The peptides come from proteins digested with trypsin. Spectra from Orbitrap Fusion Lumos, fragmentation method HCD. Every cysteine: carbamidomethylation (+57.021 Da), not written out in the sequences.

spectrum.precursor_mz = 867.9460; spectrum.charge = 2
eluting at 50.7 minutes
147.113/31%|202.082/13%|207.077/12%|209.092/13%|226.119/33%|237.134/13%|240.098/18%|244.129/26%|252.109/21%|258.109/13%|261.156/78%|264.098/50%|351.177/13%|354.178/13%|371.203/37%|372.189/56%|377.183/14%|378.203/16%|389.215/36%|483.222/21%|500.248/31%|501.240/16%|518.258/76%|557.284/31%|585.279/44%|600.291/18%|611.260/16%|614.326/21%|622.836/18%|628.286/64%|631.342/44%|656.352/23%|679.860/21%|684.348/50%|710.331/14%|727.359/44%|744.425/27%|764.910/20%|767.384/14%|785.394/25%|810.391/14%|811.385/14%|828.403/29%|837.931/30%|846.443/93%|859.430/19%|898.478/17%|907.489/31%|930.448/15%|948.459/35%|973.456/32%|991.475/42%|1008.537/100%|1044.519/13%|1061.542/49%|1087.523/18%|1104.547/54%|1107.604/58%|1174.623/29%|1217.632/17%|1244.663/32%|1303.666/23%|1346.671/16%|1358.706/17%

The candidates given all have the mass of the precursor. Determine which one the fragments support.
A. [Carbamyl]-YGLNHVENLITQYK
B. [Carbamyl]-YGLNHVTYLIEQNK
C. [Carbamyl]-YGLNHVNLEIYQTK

B ([Carbamyl]-YGLNHVTYLIEQNK).

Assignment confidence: 0.85
Fragment ions:
mz,ion
147.11,y1+
207.08,b1+
237.13,int HV
240.10,int EQ-H2O
244.13,y2-NH3+
252.11,int NH
258.11,int EQ
261.16,y2+
264.10,b2+
351.18,int NHV
371.20,y3-H2O+
372.19,y3-NH3+
377.18,b3+
378.20,int TYL
389.22,y3+
500.25,y4-H2O+
518.26,y4+
600.29,a5+
611.26,b5-NH3+
622.84,y10++
628.29,b5+
631.34,y5+
679.86,y11++
710.33,b6-NH3+
727.36,b6+
744.43,y6+
764.91,y13++
810.39,b7-H2O+
828.40,b7+
859.43,precursor-NH3++
907.49,y7+
973.46,b8-H2O+
1008.54,y8+
1087.52,b9-NH3+
1104.55,b9+
1107.60,y9+
1217.63,b10+
1244.66,y10+
1346.67,b11+
1358.71,y11+